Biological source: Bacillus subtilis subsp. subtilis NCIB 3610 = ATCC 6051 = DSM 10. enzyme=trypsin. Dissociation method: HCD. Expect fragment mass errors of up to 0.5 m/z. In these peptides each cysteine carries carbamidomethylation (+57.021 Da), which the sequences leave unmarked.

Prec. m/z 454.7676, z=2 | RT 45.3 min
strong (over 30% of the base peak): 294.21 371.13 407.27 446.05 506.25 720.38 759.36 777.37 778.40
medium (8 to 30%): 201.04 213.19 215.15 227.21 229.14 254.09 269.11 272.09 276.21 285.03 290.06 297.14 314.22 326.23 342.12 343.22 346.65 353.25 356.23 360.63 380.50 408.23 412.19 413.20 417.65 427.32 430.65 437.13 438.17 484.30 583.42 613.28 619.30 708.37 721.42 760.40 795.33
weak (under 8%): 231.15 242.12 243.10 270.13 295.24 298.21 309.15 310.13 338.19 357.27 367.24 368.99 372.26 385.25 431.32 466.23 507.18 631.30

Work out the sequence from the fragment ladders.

A precursor at m/z 454.7676 with charge 2+ means a neutral mass of 907.521 Da.

The y series is read from the C-terminus and starts from water plus a proton (19.018):
y2 294.21: +275.19 = possibly C(+57.02) + D, or F + K/Q, or K/Q + M(+15.99) (order not shown)
y3 407.27: +113.06 = L/I
y4 506.25: +98.98 = V
y5 619.30: +113.05 = L/I
y6 720.38: +101.08 = T
y7 777.37: +56.99 = G
MH+ - last y ion: 131.16 = M

Reading, N- to C-terminus: MGTLVL<gap 275.19> (unresolved stretches are given as masses). Leu and Ile weigh the same, so both are written L.

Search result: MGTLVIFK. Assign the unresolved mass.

Gap 275.19 -> FK (275.163)
Whole peptide: calculated 907.520 Da, measured 907.521.

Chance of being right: 99%
Fragment annotation: 272.09 = b3-H2O; 290.06 = b3; 294.21 = y2; 360.63 = y6(2+); 385.25 = b4-H2O; 407.27 = y3; 408.23 = y3 M+1; 446.05 = parent-H2O(2+); 506.25 = y4; 507.18 = y4 M+1; 619.30 = y5; 720.38 = y6; 721.42 = y6 M+1; 777.37 = y7; 778.40 = y7 M+1